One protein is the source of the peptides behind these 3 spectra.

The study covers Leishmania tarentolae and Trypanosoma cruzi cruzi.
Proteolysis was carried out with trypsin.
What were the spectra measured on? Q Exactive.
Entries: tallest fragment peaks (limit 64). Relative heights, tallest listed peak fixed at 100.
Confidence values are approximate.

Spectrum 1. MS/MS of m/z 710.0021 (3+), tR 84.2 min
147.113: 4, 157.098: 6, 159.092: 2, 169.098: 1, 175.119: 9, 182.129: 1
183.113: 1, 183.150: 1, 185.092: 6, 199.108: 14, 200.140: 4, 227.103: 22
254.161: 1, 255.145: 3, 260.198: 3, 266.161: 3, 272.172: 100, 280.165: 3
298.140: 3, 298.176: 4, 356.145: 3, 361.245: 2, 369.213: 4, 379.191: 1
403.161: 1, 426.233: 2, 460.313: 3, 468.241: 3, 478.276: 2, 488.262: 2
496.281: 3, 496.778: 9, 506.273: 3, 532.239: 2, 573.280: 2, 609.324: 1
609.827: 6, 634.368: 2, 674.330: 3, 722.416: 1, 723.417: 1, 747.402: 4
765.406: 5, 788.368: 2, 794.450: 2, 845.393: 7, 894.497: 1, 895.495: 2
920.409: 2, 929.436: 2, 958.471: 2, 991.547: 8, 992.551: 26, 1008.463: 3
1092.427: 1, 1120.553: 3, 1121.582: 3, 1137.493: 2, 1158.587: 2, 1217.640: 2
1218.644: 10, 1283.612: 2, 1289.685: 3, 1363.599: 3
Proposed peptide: SPLAHKMPEEYGNTWDPR
Probability: 99%
Close rivals: nothing close
Fragment assignments:
147.113: 4 (?), 157.098: 6 (a(2)), 159.092: 2 (imm W), 169.098: 1 (?), 175.119: 9 (y(1)), 182.129: 1 (?)
183.113: 1 (?), 183.150: 1 (?), 185.092: 6 (b(2)), 199.108: 14 (int(PE-CO)), 200.140: 4 (?), 227.103: 22 (int(PE))
254.161: 1 (y(2)-H2O), 255.145: 3 (y(2)-NH3), 260.198: 3 (?), 266.161: 3 (int(HK)), 272.172: 100 (y(2)), 280.165: 3 (b(3)-H2O)
298.140: 3 (?), 298.176: 4 (b(3)), 356.145: 3 (int(PEE)), 361.245: 2 (?), 369.213: 4 (b(4)), 379.191: 1 (?)
403.161: 1 (int(TWD)), 426.233: 2 (?), 460.313: 3 (?), 468.241: 3 (int(AHKM)), 478.276: 2 (a(5)), 488.262: 2 (b(5)-H2O)
496.281: 3 (?), 496.778: 9 (?), 506.273: 3 (b(5)), 532.239: 2 (?), 573.280: 2 (y(4)), 609.324: 1 (?)
609.827: 6 (?), 634.368: 2 (b(6)), 674.330: 3 (y(5)), 722.416: 1 (?), 723.417: 1 (?), 747.402: 4 (b(7)-H2O)
765.406: 5 (b(7)), 788.368: 2 (y(6)), 794.450: 2 (?), 845.393: 7 (y(7)), 894.497: 1 (?), 895.495: 2 (?)
920.409: 2 (b(16)-NH3++), 929.436: 2 (?), 958.471: 2 (?), 991.547: 8 (?), 992.551: 26 (?), 1008.463: 3 (y(8))
1092.427: 1 (?), 1120.553: 3 (b(10)), 1121.582: 3 (?), 1137.493: 2 (y(9)), 1158.587: 2 (?), 1217.640: 2 (?)
1218.644: 10 (?), 1283.612: 2 (b(11)), 1289.685: 3 (?), 1363.599: 3 (y(11))
Probably co-isolated: KAPEPTAFDVTLK/2 at m/z 708.89, with y(1) 147.113, b(2) 200.140, y(2) 260.198, y(3) 361.245, b(4) 426.233, y(4) 460.313, y(8) 894.497, y(9) 991.547, y(11) 1217.640

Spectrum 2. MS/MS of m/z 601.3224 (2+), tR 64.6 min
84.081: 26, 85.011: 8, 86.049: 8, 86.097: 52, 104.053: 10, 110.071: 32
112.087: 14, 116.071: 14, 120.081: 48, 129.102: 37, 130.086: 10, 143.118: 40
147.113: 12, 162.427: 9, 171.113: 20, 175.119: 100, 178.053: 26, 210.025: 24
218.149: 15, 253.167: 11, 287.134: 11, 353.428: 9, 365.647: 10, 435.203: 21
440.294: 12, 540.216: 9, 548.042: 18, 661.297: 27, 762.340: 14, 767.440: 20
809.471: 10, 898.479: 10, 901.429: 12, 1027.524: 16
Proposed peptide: GILRTPEMER
Probability: 99%
Close rivals: nothing close
Fragment assignments:
84.081: 26 (?), 85.011: 8 (?), 86.049: 8 (?), 86.097: 52 (imm L/I), 104.053: 10 (imm M), 110.071: 32 (?)
112.087: 14 (imm R-NH3), 116.071: 14 (?), 120.081: 48 (?), 129.102: 37 (?), 130.086: 10 (?), 143.118: 40 (a(2))
147.113: 12 (?), 162.427: 9 (?), 171.113: 20 (b(2)), 175.119: 100 (y(1)), 178.053: 26 (?), 210.025: 24 (?)
218.149: 15 (?), 253.167: 11 (?), 287.134: 11 (y(2)-NH3), 353.428: 9 (?), 365.647: 10 (?), 435.203: 21 (y(3))
440.294: 12 (b(4)), 540.216: 9 (?), 548.042: 18 (?), 661.297: 27 (y(5)), 762.340: 14 (y(6)), 767.440: 20 (b(7))
809.471: 10 (?), 898.479: 10 (b(8)), 901.429: 12 (y(7)-NH3), 1027.524: 16 (b(9))

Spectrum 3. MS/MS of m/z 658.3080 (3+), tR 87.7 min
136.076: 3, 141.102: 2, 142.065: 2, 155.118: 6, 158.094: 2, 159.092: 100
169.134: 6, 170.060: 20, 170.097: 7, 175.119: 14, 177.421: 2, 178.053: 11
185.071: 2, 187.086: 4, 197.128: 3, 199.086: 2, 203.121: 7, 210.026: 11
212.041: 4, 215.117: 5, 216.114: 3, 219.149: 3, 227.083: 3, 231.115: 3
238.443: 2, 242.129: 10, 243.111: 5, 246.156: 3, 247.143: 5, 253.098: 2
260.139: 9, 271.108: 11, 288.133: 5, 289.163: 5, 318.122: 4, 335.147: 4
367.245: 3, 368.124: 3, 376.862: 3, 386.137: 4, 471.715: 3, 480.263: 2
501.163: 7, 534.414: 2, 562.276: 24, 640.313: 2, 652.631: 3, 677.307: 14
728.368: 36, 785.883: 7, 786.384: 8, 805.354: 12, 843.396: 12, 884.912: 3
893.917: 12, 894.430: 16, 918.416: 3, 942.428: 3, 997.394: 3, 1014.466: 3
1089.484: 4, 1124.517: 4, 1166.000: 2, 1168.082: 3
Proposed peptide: WTDDPIRFHQDNIC[Carbamidomethyl]R
Probability: 99%
Close rivals: nothing close
Fragment assignments:
136.076: 3 (?), 141.102: 2 (?), 142.065: 2 (?), 155.118: 6 (?), 158.094: 2 (y(1)-NH3), 159.092: 100 (imm W)
169.134: 6 (?), 170.060: 20 (?), 170.097: 7 (?), 175.119: 14 (y(1)), 177.421: 2 (?), 178.053: 11 (?)
185.071: 2 (?), 187.086: 4 (?), 197.128: 3 (?), 199.086: 2 (?), 203.121: 7 (?), 210.026: 11 (?)
212.041: 4 (?), 215.117: 5 (?), 216.114: 3 (?), 219.149: 3 (?), 227.083: 3 (?), 231.115: 3 (?)
238.443: 2 (?), 242.129: 10 (?), 243.111: 5 (?), 246.156: 3 (?), 247.143: 5 (?), 253.098: 2 (?)
260.139: 9 (a(2)), 271.108: 11 (?), 288.133: 5 (b(2)), 289.163: 5 (?), 318.122: 4 (y(2)-NH3), 335.147: 4 (y(2))
367.245: 3 (int(PIR)), 368.124: 3 (?), 376.862: 3 (?), 386.137: 4 (?), 471.715: 3 (y(7)++), 480.263: 2 (?)
501.163: 7 (?), 534.414: 2 (?), 562.276: 24 (y(4)), 640.313: 2 (?), 652.631: 3 (precursor-NH3+++), 677.307: 14 (y(5))
728.368: 36 (y(11)++), 785.883: 7 (y(12)++), 786.384: 8 (y(12)++ isotope), 805.354: 12 (y(6)), 843.396: 12 (y(13)++), 884.912: 3 (y(14)-H2O++)
893.917: 12 (y(14)++), 894.430: 16 (?), 918.416: 3 (?), 942.428: 3 (y(7)), 997.394: 3 (?), 1014.466: 3 (b(8)-NH3)
1089.484: 4 (y(8)), 1124.517: 4 (?), 1166.000: 2 (?), 1168.082: 3 (?)

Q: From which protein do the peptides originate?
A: Uncharacterized protein (LtaPh_3224700, A0A640KQ02, Leishmania tarentolae).

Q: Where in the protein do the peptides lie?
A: SPLAHKMPEEYGNTWDPR (42-59), WTDDPIRFHQDNICR (82-96), GILRTPEMER (221-230).

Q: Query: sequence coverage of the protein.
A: 43 of 284 residues; coverage 15%.